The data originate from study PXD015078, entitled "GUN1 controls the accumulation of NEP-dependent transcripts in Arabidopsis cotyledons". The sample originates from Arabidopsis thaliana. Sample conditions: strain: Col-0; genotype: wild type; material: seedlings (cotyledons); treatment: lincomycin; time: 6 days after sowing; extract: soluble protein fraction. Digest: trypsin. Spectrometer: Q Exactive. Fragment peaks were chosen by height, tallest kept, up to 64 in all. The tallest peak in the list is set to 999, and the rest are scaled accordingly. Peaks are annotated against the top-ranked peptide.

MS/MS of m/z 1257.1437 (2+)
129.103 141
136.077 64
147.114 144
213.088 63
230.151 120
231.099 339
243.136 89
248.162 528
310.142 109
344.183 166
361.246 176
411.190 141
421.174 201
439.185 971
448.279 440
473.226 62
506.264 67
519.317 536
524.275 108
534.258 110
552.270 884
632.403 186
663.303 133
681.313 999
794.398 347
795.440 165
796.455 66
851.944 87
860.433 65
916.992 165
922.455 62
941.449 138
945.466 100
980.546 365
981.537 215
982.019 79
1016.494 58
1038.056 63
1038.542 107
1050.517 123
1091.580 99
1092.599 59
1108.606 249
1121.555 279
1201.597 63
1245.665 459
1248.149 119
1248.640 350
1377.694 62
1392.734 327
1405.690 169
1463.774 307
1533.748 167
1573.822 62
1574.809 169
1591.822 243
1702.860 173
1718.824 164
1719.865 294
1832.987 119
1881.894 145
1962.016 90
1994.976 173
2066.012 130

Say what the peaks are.
147.114 -> y1 +K | 248.162 -> y2 +T | 361.246 -> y3 +I | 448.279 -> y4 +S | 519.317 -> y5 +A | 632.403 -> y6 +I | 980.546 -> y9 +GQY | 1108.606 -> y10 +Q | 1245.665 -> y11 +H | 1392.734 -> y12 +F | 1463.774 -> y13 +A | 1591.822 -> y14 +Q | 1832.987 -> y16 +LQ | 916.992 -> y16(2+) | 1962.016 -> y17 +E | 1038.056 -> y18(2+) +L | 310.142 -> b3 +[Gln->pyro-Glu]-QPT | 439.185 -> b4 +E | 552.270 -> b5 +L | 681.313 -> b6 +E | 794.398 -> b7 +L | 922.455 -> b8 +Q | 1050.517 -> b9 +Q | 1121.555 -> b10 +A | 1405.690 -> b12 +FH | 1533.748 -> b13 +Q | 1718.824 -> b15 +GQ | 1881.894 -> b16 +Y | 941.449 -> b16(2+) | 1994.976 -> b17 +I | 2066.012 -> b18 +A | 129.103 -> y1-H2O | 230.151 -> y2-H2O | 1091.580 -> y10-NH3 | 1573.822 -> y14-H2O | 1574.809 -> y14-NH3 | 1702.860 -> y15-NH3 | 851.944 -> y15-NH3(2+) | 421.174 -> b4-H2O | 534.258 -> b5-H2O | 663.303 -> b6-H2O | 411.190 -> a4 | 524.275 -> a5 | 1377.694 -> a12 | 1248.149 -> prec-H2O(2+) | 1248.640 -> prec-NH3(2+) | 213.088 -> int TE-H2O | 231.099 -> int TE | 243.136 -> int EL | 344.183 -> int TEL | 473.226 -> int TELE | 136.077 -> imm. Y

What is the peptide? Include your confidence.
[Gln->pyro-Glu]-QPTELELQQAFHQGQYIASITK
Match confidence: secure, 99%

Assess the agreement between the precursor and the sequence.
With a calculated m/z of 1257.1372, the error comes to +5.2 ppm.

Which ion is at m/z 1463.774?
The ion y13 gives the peak at m/z 1463.774; it corresponds to the last 13 residues (AFHQGQYIASITK), charge 1+.